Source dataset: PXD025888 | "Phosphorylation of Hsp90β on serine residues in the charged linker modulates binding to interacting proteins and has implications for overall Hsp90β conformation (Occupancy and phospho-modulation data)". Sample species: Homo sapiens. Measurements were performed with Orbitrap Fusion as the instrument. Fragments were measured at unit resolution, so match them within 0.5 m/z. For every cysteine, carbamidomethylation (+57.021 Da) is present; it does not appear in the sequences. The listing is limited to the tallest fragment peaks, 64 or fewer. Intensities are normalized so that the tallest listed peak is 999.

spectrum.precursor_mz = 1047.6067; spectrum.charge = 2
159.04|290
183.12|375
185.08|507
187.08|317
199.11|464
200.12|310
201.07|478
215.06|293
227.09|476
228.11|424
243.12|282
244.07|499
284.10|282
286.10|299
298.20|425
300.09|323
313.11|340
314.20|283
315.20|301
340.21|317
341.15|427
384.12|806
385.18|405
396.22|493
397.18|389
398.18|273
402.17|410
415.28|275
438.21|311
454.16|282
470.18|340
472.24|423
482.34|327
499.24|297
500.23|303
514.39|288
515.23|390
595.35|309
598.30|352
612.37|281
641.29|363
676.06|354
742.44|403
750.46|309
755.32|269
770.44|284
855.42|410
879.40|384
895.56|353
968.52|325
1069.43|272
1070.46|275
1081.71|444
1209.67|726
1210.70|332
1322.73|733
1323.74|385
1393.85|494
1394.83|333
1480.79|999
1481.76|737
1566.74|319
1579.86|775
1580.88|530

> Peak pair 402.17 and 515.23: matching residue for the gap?
Gap: 113.06 | Match: leucine or isoleucine (L/I) | Residue mass: 113.08

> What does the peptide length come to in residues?
Residues: 19.

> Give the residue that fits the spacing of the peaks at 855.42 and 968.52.
A gap of 113.10 fits leucine or isoleucine (L/I), residue mass 113.08.

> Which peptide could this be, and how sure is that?
* NESAIVSAIQILLTLLETR[Label:13C(6)15N(4)] (secure, 99%)

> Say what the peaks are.
1480.79 y13+; 384.12 b4-H2O+; 1579.86 y14+; 1481.76 y13+ iso1; 1322.73 y11+; 1209.67 y10+; 1580.88 y14+ iso1; 185.08 y1+; 244.07 b2+; 1393.85 y12+; 1081.71 y9+; 855.42 y7+; 402.17 b4+; 742.44 y6+; 515.23 b5+; 1323.74 y11+ iso1; 641.29 y5+; 313.11 b3-H2O+; 1394.83 y12+ iso1; 1210.70 y10+ iso1; 968.52 y8+; 1566.74 b15+; 286.10 y2+; 415.28 y3+; 755.32 b8-NH3+

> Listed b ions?
b2, b4, b5 and b15.

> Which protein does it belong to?
Serine/threonine-protein phosphatase 6 regulatory subunit 3 (PPP6R3, Q5H9R7), residues 261 to 279.

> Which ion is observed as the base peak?
The peak at m/z 1480.79 is assigned to y13+, which represents the last 13 residues (SAIQILLTLLETR), charge 1+.

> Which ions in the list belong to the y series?
y1, y2, y3, y5, y6, y7, y8, y9, y10, y11, y12, y13 and y14.